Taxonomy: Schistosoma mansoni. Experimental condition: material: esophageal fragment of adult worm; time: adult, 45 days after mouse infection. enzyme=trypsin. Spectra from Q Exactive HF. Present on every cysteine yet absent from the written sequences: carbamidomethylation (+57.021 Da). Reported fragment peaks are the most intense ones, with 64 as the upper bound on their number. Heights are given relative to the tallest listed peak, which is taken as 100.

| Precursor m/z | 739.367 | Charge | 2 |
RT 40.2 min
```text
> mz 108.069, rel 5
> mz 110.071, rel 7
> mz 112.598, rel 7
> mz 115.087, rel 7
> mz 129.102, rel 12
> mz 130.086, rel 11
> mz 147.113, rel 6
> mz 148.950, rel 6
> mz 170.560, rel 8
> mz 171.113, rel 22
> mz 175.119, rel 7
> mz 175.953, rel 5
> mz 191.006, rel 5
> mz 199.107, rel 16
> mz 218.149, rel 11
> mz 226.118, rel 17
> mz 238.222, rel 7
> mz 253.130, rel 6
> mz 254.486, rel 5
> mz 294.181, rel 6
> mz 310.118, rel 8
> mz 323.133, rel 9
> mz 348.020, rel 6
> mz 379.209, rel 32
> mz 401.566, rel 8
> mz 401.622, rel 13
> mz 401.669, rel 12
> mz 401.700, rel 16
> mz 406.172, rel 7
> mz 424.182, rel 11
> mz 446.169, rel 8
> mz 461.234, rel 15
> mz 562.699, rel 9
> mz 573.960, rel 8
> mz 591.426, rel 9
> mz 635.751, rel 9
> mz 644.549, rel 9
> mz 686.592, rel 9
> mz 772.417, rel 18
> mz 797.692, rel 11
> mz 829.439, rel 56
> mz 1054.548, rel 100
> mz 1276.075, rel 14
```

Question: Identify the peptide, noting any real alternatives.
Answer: (pyro)-QNPTPQGPTINEAK
Posterior probability: 0.99

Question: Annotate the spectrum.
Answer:
- 147.11: y1
- 218.15: y2
- 461.23: y4
- 772.42: y7
- 829.44: y8
- 1054.55: y10
- 323.13: b3
- 424.18: b4
- 129.10: y1-18
- 130.09: y1-17
- 406.17: b4-18
- 171.11: internal PT-28
- 199.11: internal PT
- 226.12: internal PQ

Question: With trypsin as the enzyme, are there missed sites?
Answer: Count: 0.

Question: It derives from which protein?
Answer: Defective in cullin neddylation protein (G4V5D9), residues 50 to 63.